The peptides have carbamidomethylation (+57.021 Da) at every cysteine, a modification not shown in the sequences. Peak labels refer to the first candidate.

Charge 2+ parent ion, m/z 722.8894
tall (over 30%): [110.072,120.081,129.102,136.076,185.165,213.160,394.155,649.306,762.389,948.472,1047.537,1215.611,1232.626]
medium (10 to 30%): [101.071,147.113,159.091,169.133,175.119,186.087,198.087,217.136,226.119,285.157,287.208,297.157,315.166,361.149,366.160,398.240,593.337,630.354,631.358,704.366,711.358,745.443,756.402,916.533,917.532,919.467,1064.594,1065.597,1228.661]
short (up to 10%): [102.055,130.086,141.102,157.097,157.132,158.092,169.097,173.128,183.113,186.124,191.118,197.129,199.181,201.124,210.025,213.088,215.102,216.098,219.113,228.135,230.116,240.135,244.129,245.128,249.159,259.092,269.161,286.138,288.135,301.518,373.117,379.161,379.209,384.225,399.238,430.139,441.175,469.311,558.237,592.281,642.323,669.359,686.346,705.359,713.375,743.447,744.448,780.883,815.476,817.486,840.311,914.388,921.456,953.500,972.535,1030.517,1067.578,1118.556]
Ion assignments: 175.119 y1 | 592.281 y5 | 649.306 y6 | 762.389 y7 | 948.472 y8 | 1047.537 y9 | 1232.626 y11 | 213.160 b2 | 398.240 b4 | 158.092 y1-NH3 | 1030.517 y9-NH3 | 1215.611 y11-NH3 | 185.165 a2 | 228.135 LGG internal | 285.157 VGQ internal | 315.166 LGGS internal | 384.225 VGQV internal | 399.238 VWL internal | 101.071 Q immonium | 159.091 W immonium
Sequence: LVGQVWLGGSICR
Reliability: 99%
Elemental formula: C64H105N19O17S; Monoisotopic mass: 1443.7657 Da; Matched intensity: 38%; Backbone bonds with an ion: 7 of 12; Precursor neutral mass: 1443.764 Da; Residues whose order the peaks leave open: L1-V2, G3-Q4, G9-C12

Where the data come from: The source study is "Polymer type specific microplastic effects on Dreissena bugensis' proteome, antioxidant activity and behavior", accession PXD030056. The sample derives from Dreissena rostriformis bugensis. The sample: material: digestive gland. Digestion protease: trypsin. Which instrument? Q Exactive HF-X.